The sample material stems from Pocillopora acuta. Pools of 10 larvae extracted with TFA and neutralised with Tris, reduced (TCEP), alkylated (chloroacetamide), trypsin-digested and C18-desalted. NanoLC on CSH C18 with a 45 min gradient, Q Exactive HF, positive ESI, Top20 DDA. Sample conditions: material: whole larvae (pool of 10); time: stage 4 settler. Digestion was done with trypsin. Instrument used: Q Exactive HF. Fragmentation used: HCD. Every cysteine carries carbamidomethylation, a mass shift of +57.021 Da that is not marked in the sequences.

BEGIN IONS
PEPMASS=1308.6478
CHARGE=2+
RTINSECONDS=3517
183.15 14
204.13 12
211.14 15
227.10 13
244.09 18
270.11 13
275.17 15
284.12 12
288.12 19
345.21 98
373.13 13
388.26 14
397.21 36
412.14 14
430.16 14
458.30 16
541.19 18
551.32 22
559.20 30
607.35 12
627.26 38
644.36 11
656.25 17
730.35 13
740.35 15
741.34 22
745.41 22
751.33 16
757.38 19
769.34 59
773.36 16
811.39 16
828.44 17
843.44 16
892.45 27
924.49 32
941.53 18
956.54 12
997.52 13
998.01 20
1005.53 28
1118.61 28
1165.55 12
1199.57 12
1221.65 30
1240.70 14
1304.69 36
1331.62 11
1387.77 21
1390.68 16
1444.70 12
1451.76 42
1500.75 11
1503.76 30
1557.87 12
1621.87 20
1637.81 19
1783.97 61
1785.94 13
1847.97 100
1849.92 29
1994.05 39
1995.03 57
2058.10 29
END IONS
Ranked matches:
1) ADGGEEPLPEGIFWLLM(ox)TGEIPTK, probability 99%
Formula: C119H182N26O38S; Error: -0.7 ppm; Share of listed intensity explained: 64%; Bonds covered: 15 of 23; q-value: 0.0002; Observed mass: 2615.281 Da; Residues the ladder does not order: A1-G3, G4-E5, P9-E10, G11-I12, G19-E20, P22-K24
Marked peaks:
mz,ion
345.21,y3+
458.30,y4+
644.36,y6+
745.41,y7+
892.45,y8+
1005.53,y9+
1118.61,y10+
1304.69,y11+
1451.76,y12+
1621.87,y14+
1847.97,y16+
924.49,y16++
2058.10,y18+
244.09,b3+
430.16,b5+
559.20,b6+
656.25,b7+
769.34,b8+
1165.55,b12+
941.53,y9-CH4SO+
1240.70,y11-CH4SO+
1387.77,y12-CH4SO+
1557.87,y14-CH4SO+
1783.97,y16-CH4SO+
412.14,b5-H2O+
541.19,b6-H2O+
751.33,b8-H2O+
741.34,a8+
183.15,internal PL-CO
211.14,internal PL
227.10,internal EP
270.11,internal TGE-H2O
284.12,internal PEG
288.12,internal TGE
373.13,internal GGEE
397.21,internal LPEG